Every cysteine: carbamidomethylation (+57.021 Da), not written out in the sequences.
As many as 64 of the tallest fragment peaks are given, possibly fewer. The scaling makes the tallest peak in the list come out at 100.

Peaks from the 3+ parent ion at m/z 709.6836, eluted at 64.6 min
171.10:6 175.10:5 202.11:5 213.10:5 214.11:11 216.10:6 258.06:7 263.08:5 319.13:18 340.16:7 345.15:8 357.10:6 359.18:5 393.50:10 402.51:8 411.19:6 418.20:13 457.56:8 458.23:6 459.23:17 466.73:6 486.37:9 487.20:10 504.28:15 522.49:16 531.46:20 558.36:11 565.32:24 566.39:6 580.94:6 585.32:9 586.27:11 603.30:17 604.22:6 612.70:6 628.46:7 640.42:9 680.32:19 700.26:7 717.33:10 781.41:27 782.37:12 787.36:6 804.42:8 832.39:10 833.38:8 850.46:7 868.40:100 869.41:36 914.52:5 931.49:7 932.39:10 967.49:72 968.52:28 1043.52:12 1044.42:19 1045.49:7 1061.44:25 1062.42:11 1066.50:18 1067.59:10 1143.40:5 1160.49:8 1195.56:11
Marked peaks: 868.40 y8, 967.49 y9, 869.41 y8 M+1, 968.52 y9 M+1, 781.41 y7, 1061.44 b9, 565.32 y5, 531.46 b9++, 1044.42 b9-NH3, 680.32 y6, 1066.50 y10, 319.13 y3, 603.30 b5, 522.49 b9-H2O++, 504.28 b4, 418.20 y4, 782.37 y7 M+1, 586.27 b5-NH3, 1062.42 b9 M+1, 1195.56 y11, 214.11 a2, 717.33 b6, 1067.59 y10 M+1, 487.20 b4-NH3, 932.39 b8, 585.32 b5-H2O, 804.42 b7, 1160.49 b10, 850.46 y8-H2O, 700.26 b6-NH3, 1045.49 b9-NH3 M+1, 340.16 b3-NH3, 566.39 y5 M+1, 604.22 b5 M+1, 580.94 b10++, 787.36 b7-NH3, 357.10 b3, 175.10 y1
Proposed sequence: QIDFVNSQEVVSTDFVGSR
Est. probability: 0.99
Mods: none
Calculated monoisotopic mass: 2126.0280 Da
Precursor error: +0.5 ppm
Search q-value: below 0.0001
Neutral mass: 2126.029 Da

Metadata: Protease: trypsin. MS/MS on Orbitrap Fusion, fragmentation by HCD. MS2 resolution: low (0.5 m/z tolerance).